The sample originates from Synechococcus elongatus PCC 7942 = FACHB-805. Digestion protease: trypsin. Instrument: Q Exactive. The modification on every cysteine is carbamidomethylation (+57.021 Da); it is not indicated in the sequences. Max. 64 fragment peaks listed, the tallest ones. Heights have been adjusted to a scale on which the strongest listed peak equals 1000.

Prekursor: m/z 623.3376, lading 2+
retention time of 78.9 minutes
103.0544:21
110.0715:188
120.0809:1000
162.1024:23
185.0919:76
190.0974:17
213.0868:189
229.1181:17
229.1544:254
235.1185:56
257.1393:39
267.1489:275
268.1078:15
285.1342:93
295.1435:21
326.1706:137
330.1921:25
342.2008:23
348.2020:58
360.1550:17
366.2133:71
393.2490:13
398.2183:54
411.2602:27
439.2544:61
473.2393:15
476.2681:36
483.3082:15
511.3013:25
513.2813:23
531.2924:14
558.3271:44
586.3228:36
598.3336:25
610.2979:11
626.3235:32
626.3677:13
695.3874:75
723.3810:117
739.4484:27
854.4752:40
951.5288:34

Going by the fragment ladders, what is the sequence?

The 2+ precursor at m/z 623.3376 corresponds to a neutral mass of 1244.661 Da.

y ions, from the C-terminus, starting at water plus a proton (19.018):
y2 229.1544: +210.1366 = a gap (could be L/I + P, in either order)
y3 366.2133: +137.0589 = H
y4 513.2813: +147.0680 = F
y5 626.3677: +113.0864 = L/I
y6 739.4484: +113.0807 = L/I
y7 854.4752: +115.0268 = D
y8 951.5288: +97.0536 = P
Beyond the last y ion, up to the whole peptide (MH+): 294.14 = tentatively F + F

Result: [gap 294.14]PDLLFH[gap 210.1366], incomplete where a mass is shown. Read L as L or I.

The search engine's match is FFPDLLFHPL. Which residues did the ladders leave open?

- FF: calculated 294.137, observed 294.14
- PL: calculated 210.137, observed 210.1366
Calculated mass 1244.659 Da; observed 1244.661 Da.

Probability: 99%
Fragment matches: 229.1544 [y(2)]; 366.2133 [y(3)]; 513.2813 [y(4)]; 626.3677 [y(5)]; 739.4484 [y(6)]; 854.4752 [y(7)]; 951.5288 [y(8)]; 476.2681 [y(8)++]; 295.1435 [b(2)]; 348.2020 [y(3)-H2O]; 267.1489 [a(2)]; 185.0919 [internal PD-CO]; 213.0868 [internal PD]; 229.1181 [internal DL]; 235.1185 [internal HP]; 257.1393 [internal FH-CO]; 285.1342 [internal FH]; 326.1706 [internal PDL]; 342.2008 [internal DLL]; 360.1550 [internal FPD]; 398.2183 [internal LFH]; 439.2544 [internal PDLL]; 473.2393 [internal FPDL]; 511.3013 [internal LLFH]; 586.3228 [internal PDLLF]; 723.3810 [internal PDLLFH]; 110.0715 [H immonium]; 120.0809 [F immonium]